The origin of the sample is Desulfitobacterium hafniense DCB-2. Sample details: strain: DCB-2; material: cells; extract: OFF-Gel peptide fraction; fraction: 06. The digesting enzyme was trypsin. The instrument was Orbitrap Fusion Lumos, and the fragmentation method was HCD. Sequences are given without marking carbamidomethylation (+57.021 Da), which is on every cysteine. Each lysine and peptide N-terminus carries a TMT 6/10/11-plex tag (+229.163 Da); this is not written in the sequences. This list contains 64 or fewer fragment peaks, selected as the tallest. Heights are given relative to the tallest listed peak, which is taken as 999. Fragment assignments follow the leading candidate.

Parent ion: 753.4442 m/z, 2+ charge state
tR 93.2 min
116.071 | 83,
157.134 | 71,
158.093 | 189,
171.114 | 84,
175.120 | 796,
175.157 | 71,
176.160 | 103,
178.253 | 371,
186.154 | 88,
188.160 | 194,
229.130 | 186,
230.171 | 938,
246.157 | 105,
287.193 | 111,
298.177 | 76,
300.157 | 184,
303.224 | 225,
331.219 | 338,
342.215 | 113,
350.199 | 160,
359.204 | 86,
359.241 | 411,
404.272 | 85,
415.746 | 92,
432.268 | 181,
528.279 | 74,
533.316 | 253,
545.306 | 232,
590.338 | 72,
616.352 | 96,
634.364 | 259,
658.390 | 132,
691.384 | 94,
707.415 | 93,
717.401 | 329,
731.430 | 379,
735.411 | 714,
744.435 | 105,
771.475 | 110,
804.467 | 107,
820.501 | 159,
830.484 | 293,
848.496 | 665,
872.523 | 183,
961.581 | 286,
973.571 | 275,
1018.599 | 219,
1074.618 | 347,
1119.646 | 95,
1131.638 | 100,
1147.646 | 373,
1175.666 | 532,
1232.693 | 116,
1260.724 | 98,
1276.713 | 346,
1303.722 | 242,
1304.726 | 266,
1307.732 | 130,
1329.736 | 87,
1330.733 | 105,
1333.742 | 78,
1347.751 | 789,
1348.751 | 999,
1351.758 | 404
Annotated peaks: 158.093 [y1-NH3] | 171.114 [IG internal] | 175.120 [y1] | 229.130 [y2-NH3] | 230.171 [whole tag] | 246.157 [y2] | 300.157 [IGE internal] | 303.224 [a1] | 331.219 [b1] | 342.215 [y3-NH3] | 359.241 [y3] | 404.272 [a2] | 432.268 [b2] | 528.279 [y5-NH3] | 533.316 [b3] | 545.306 [y5] | 616.352 [b4-H2O] | 634.364 [b4] | 658.390 [y6] | 707.415 [a5] | 717.401 [b5-H2O] | 735.411 [b5] | 744.435 [parent-H2O 2+] | 771.475 [y7] | 820.501 [a6] | 830.484 [b6-H2O] | 848.496 [b6] | 872.523 [y8] | 961.581 [b7] | 973.571 [y9] | 1018.599 [b8] | 1074.618 [y10] | 1119.646 [a9] | 1147.646 [b9] | 1175.666 [y11] | 1260.724 [b10]
Top hit: TTTTTLIGELAR
Est. probability: 0.99
Modified residues: only the fixed ones | Elemental formula: C62[13C]4H117N16[15N]O22 | Mass error: +5.0 ppm | Share of listed intensity explained: 63% | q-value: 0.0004 | Source protein: UDP-N-acetylmuramoylalanine--D-glutamate ligase (murD, B8FT58) | Protein positions: 119-130 | Residues the ladder does not order: none